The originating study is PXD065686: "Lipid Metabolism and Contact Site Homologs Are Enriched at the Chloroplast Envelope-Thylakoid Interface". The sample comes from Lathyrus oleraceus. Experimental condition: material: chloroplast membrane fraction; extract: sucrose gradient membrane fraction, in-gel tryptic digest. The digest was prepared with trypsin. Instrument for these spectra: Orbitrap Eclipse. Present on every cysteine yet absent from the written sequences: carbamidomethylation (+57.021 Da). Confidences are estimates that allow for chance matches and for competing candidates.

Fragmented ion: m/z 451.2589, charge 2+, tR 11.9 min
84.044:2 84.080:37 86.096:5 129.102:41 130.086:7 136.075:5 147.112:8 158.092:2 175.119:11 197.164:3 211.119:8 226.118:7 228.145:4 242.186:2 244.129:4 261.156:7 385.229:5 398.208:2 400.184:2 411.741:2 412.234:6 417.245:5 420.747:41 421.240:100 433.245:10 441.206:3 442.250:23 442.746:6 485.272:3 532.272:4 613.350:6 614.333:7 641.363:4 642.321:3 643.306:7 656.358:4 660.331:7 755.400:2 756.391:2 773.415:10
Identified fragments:
84.04,imm. Q-NH3
84.08,imm. K-NH3
86.10,imm. L/I
129.10,y1-H2O
130.09,y1-NH3
147.11,y1
242.19,b2
244.13,y2-NH3
261.16,y2
400.18,internal QGDV
442.25,precursor-H2O++
442.75,precursor-NH3++
532.27,y5
641.36,b6
642.32,y6-H2O
643.31,y6-NH3
660.33,y6
755.40,b7
756.39,y7-NH3
773.42,y7
Interpretation: KLQGDVNK 0.80 or KLQDGVNK 0.20
The peaks leave doubt about the order of one residue pair.
Neutral mass: 900.503 Da